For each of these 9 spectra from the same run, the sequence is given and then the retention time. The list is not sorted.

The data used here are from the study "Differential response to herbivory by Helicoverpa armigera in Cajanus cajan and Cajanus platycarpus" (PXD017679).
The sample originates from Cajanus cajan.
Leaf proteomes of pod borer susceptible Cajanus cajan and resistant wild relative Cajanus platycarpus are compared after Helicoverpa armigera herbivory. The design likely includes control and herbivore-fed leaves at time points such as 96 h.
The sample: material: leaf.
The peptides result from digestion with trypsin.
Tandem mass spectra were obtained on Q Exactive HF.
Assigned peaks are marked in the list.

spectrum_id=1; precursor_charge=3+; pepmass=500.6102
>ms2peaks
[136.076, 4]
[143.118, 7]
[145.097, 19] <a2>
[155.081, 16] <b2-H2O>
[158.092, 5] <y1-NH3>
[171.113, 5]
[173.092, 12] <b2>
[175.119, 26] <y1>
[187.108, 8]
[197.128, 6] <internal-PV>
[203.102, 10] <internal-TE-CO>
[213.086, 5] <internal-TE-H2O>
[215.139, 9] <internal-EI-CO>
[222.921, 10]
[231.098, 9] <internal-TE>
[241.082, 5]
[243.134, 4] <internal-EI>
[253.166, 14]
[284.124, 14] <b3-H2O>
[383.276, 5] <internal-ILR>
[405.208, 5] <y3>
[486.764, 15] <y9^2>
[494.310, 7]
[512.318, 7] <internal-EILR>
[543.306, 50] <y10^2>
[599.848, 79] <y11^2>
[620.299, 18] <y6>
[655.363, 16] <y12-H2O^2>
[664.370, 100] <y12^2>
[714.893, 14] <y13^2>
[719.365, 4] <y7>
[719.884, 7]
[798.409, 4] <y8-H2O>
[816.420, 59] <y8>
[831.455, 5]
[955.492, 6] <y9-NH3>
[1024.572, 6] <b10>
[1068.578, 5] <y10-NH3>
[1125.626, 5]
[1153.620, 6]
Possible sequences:
* ATEILRPVGSATER (99%)
RT (min): 44.3

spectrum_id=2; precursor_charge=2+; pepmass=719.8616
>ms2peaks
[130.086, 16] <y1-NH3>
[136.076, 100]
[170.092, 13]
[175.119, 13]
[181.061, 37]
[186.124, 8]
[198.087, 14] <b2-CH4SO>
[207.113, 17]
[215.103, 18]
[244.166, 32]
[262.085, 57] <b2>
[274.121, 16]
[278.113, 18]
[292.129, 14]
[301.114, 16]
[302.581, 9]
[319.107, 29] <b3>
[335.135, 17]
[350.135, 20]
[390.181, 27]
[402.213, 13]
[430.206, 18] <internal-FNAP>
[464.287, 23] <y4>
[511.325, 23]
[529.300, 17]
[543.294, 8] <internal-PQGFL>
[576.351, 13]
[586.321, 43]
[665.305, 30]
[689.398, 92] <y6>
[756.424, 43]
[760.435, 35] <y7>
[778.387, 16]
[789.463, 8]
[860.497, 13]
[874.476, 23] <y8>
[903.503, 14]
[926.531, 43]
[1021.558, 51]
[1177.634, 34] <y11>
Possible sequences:
* NM[Oxidation]GVFNAPQGFLK (99%)
RT (min): 76.0

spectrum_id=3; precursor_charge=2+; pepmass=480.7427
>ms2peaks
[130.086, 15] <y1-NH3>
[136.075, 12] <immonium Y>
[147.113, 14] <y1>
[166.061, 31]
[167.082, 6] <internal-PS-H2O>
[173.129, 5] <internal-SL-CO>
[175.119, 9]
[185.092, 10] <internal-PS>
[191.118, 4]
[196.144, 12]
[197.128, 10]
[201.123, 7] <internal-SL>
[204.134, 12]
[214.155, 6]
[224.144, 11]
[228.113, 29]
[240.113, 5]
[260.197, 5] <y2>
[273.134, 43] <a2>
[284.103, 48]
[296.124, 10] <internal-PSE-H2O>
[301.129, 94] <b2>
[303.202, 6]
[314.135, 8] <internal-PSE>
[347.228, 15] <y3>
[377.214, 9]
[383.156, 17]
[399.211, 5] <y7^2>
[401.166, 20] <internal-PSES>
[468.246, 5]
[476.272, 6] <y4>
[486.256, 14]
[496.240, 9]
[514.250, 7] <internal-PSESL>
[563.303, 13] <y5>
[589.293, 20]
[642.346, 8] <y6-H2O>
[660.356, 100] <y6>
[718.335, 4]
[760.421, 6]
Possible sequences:
* YHPSESLK (99%)
RT (min): 23.7

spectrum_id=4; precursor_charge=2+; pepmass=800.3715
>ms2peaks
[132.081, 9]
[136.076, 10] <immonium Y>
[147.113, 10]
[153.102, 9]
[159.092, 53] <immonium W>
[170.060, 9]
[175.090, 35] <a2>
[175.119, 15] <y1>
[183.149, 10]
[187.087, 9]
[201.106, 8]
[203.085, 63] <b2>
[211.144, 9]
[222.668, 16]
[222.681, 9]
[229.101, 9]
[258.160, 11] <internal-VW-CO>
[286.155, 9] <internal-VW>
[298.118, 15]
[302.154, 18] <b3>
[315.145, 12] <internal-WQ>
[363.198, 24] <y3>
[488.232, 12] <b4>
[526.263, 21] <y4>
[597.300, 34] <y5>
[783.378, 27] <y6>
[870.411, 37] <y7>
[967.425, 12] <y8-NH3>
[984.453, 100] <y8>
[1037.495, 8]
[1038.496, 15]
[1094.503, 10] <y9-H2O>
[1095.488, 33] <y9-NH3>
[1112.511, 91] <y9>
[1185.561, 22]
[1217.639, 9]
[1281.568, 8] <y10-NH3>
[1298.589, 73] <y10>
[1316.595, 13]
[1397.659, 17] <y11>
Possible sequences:
* AMVWQNSWAYSTR (99%)
RT (min): 77.0

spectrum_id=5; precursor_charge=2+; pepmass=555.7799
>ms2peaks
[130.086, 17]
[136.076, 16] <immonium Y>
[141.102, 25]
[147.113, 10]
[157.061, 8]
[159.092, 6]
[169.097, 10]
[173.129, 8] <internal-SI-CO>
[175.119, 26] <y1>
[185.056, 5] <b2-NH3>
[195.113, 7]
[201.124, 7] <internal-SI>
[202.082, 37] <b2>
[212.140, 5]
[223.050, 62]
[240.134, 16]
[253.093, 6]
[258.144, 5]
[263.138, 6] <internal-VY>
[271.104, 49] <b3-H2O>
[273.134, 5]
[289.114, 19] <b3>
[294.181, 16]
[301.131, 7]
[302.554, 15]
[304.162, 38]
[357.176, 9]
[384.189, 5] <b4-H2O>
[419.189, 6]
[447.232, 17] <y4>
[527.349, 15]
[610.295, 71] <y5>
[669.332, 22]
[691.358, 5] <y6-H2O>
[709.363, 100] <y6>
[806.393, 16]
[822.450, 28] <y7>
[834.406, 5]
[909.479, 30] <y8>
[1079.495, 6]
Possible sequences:
* SNSIVYTNGR (99%)
RT (min): 33.3

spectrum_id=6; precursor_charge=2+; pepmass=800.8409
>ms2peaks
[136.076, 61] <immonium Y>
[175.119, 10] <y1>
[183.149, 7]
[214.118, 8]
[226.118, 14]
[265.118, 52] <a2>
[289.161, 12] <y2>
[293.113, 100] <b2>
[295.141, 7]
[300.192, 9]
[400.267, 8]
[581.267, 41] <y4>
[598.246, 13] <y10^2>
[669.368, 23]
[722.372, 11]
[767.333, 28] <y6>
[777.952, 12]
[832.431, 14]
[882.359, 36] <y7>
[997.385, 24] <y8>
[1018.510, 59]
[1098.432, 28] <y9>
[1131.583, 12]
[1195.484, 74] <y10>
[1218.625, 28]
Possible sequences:
* YELPTDDADYENR (99%)
RT (min): 55.8

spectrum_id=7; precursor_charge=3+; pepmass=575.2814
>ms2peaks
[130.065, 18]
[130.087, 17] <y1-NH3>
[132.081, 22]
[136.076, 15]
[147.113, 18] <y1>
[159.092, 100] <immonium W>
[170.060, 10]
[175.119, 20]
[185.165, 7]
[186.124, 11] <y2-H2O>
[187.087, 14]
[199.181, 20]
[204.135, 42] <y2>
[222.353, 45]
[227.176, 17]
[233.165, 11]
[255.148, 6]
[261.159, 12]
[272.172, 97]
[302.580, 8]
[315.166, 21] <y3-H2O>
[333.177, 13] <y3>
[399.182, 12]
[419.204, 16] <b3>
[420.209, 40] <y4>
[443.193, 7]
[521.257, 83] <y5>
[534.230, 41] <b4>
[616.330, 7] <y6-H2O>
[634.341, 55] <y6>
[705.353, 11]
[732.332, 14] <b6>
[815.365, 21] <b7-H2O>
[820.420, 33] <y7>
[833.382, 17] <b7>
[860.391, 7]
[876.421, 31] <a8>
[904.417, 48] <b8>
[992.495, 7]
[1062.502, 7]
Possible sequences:
* DFRDPTTAWLTSEGK (99%)
RT (min): 74.4

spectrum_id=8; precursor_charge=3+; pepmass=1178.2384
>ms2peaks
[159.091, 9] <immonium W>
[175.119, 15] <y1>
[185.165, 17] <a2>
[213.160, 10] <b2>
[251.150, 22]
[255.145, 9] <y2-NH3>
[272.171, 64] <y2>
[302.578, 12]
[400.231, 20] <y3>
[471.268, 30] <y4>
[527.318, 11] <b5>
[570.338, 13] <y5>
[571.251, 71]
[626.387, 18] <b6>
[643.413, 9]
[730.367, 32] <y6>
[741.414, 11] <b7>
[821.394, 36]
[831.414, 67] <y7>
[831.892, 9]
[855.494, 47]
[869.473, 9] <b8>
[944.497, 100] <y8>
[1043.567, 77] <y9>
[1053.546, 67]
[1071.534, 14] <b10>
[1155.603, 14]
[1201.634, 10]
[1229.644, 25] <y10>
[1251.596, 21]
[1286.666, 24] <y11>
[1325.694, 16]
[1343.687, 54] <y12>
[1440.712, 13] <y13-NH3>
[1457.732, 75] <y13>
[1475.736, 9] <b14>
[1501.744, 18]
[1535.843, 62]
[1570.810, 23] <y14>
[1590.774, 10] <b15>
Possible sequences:
* VIEGKVDQSDGSFLDDEQINGGWVLTC[Carbamidomethyl]VAQPR (99%)
Probable co-eluting peptide: LHPGGPFDPLGLANDPDQAALLK (2+), giving b2 251.150, y6 643.413, b8 821.394, y8 855.494, y11 1155.603, b12 1201.634, b15 1501.744, y15 1535.843
RT (min): 96.3

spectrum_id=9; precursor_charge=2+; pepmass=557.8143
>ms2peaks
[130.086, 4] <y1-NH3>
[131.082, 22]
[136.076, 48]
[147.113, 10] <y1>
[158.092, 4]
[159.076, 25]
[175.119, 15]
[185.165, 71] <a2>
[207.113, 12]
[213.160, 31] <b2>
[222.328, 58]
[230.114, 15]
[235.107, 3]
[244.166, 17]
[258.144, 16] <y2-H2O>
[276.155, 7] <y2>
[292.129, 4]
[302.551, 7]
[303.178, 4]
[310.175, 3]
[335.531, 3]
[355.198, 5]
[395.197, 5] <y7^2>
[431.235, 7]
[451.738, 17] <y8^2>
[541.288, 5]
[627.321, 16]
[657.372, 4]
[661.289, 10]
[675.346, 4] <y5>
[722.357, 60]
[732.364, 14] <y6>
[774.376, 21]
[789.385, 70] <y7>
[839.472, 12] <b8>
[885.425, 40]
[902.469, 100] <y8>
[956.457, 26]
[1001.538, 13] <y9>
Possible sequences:
* IVLGGQRDEK (99%)
Probable co-eluting peptide: SAAYYQQGAR (2+), giving b2 159.076, y1 175.119, b3 230.114, y3 303.178, y4 431.235, y6 722.357, y7 885.425, y8 956.457
RT (min): 27.0